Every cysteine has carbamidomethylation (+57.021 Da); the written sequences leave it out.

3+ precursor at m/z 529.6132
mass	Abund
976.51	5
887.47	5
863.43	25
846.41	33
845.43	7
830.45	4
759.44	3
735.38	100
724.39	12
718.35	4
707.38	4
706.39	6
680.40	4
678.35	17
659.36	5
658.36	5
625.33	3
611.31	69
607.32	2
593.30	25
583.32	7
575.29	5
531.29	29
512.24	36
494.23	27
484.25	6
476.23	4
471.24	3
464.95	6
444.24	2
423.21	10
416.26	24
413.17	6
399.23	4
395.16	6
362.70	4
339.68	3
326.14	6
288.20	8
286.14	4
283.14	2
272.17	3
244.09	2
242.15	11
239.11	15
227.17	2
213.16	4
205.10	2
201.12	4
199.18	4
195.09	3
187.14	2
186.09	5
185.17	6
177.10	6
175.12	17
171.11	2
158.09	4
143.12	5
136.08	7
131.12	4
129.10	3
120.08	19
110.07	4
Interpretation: THSSVVLQGFDQLR
How sure: 0.99
Monoisotopic mass: 1585.8213 Da; Error: -2.2 ppm; Bonds covered: 12 of 13
Peaks accounted for: imm(H) at 110.07, imm(F) at 120.08, y1-NH3 at 158.09, y1 at 175.12, GF-CO internal at 177.10, VL-CO internal at 185.17, QG internal at 186.09, GF internal at 205.10, VL internal at 213.16, b2 at 239.11, LQ internal at 242.15, DQ internal at 244.09, y2 at 288.20, b3 at 326.14, y5++ at 339.68, b7++ at 362.70, b4-H2O at 395.16, y3-NH3 at 399.23, b4 at 413.17, y3 at 416.26, y7-H2O++ at 423.21, a5 at 484.25, b5-H2O at 494.23, b5 at 512.24, y4 at 531.29, b6-H2O at 593.30, b6 at 611.31, y5 at 678.35, b7-H2O at 706.39, y6-NH3 at 718.35, b7 at 724.39, y6 at 735.38, y7-H2O at 845.43, y7-NH3 at 846.41, y7 at 863.43, y8 at 976.51

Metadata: Origin (species): Homo sapiens. Spectra were acquired by HCD fragmentation.